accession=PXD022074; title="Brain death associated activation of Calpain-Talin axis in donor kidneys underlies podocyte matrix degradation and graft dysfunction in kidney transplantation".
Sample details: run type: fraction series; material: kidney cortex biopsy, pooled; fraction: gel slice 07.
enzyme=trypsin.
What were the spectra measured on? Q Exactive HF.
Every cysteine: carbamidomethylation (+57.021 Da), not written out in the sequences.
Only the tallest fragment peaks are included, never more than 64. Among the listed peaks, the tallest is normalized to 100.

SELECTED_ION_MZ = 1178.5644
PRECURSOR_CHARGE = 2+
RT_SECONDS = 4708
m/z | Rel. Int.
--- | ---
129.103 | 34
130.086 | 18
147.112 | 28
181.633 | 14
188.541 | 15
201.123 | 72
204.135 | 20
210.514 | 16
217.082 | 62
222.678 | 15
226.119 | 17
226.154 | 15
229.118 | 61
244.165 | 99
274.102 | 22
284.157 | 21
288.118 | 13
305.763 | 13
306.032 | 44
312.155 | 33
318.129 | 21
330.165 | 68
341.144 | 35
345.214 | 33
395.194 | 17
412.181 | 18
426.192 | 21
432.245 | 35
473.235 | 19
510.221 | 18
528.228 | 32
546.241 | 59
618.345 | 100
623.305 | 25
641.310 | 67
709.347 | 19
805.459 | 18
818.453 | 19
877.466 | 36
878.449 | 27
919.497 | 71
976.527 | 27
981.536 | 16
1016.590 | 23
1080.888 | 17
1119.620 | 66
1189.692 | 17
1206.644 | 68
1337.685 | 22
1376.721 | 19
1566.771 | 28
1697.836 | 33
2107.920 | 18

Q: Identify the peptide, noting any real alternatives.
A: DLTDTLMDNMSSLTSLSVSTPK
Assignment confidence: very strong, 99%
Other candidates: none

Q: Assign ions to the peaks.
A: 129.103: y1-H2O, 130.086: y1-NH3, 147.112: y1, 201.123: a2, 217.082: int(TD), 226.154: y2-H2O, 229.118: b2, 244.165: y2, 312.155: b3-H2O, 318.129: int(TDT), 330.165: b3, 345.214: y3, 432.245: y4, 528.228: b5-H2O, 546.241: b5, 618.345: y6, 641.310: b6-H2O, 818.453: y8, 919.497: y9, 1119.620: y11, 1206.644: y12, 1337.685: y13, 1566.771: y15, 1697.836: y16

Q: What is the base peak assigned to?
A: mz=618.345; ion=y6; description=the last 6 residues (SVSTPK), charge 1+

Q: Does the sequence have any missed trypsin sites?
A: Zero missed sites.

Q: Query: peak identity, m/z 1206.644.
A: What appears at m/z 1206.644 is y12, namely the last 12 residues (SSLTSLSVSTPK), charge 1+.

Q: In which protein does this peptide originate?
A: SCY1-like protein 2 (SCYL2, Q6P3W7), residues 718 to 739.